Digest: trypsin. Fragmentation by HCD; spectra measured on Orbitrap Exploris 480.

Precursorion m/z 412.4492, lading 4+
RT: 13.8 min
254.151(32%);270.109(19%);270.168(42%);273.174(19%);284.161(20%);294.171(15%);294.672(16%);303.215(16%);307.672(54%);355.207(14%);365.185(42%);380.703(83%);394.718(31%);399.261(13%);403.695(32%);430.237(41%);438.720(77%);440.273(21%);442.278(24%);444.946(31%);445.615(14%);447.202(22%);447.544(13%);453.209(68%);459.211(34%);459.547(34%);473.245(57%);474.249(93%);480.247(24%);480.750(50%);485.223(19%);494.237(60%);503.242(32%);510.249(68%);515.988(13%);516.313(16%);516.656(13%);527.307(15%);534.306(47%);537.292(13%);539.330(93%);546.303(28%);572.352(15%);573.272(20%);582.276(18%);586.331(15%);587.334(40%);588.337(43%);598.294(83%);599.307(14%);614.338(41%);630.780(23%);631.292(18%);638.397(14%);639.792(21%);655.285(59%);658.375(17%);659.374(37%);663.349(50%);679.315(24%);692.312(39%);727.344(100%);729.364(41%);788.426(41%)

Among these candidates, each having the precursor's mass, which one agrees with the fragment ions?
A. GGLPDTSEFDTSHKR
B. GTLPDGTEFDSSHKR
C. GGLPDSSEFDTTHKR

B = GTLPDGTEFDSSHKR. How many b and y ions does each candidate match? 4 for A, 12 for B and 2 for C.

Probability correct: 0.99
Explained peaks:
254.151 b3-H2O
270.109 int(PDG)
303.215 y2
307.672 y5(2+)
365.185 y6(2+)
438.720 y7(2+)
440.273 y3
459.211 y12(3+)
459.547 y12(3+) iso1
494.237 y8-H2O(2+)
503.242 y8(2+)
527.307 y4
573.272 y10-H2O(2+)
582.276 y10(2+)
614.338 y5
630.780 y11-H2O(2+)
639.792 y11(2+)
679.315 y12-H2O(2+)
729.364 y6